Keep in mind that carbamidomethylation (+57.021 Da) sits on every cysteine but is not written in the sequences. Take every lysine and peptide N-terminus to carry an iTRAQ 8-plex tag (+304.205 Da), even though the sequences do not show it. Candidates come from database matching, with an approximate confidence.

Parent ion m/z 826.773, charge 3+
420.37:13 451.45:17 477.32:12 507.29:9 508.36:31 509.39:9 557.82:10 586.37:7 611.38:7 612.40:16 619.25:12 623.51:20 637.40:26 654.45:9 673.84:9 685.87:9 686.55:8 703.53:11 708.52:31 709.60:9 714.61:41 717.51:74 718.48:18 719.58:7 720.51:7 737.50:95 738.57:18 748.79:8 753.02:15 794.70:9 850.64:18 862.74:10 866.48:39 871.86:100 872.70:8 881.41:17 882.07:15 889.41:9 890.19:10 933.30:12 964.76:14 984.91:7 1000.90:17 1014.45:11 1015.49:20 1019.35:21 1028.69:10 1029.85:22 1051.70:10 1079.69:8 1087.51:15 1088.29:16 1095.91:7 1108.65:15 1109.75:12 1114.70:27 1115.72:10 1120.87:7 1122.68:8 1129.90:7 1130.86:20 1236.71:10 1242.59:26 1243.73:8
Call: DSPLPSNVQQGSNINDGK
Certainty: almost certain
Modifications: only the fixed ones; Chemical formula: C90[13C]14H172N30[15N]2O37; Backbone bonds with an ion: 14 of 17; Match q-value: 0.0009
Ion assignments: 420.37 is b1, 451.45 is y1, 507.29 is b2, 508.36 is y2, 509.39 is y2 M+1, 586.37 is b3-18, 619.25 is y9^2, 623.51 is y3, 685.87 is b10^2, 714.61 is b11^2, 717.51 is b4, 718.48 is b4 M+1, 737.50 is y4, 738.57 is y4 M+1, 850.64 is y5, 862.74 is b14-18^2, 871.86 is b14^2, 881.41 is y14^2, 964.76 is y6, 1015.49 is b7, 1051.70 is y7, 1108.65 is y8, 1109.75 is y8 M+1, 1114.70 is b8, 1115.72 is b8 M+1, 1236.71 is y9, 1242.59 is b9, 1243.73 is b9 M+1

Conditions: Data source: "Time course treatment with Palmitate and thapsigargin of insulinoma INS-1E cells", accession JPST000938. Species sampled: Rattus rattus. Enzymatic digestion was performed using trypsin. Data were collected with CID fragmentation on LTQ Orbitrap Velos. Fragment tolerance: 0.5 m/z.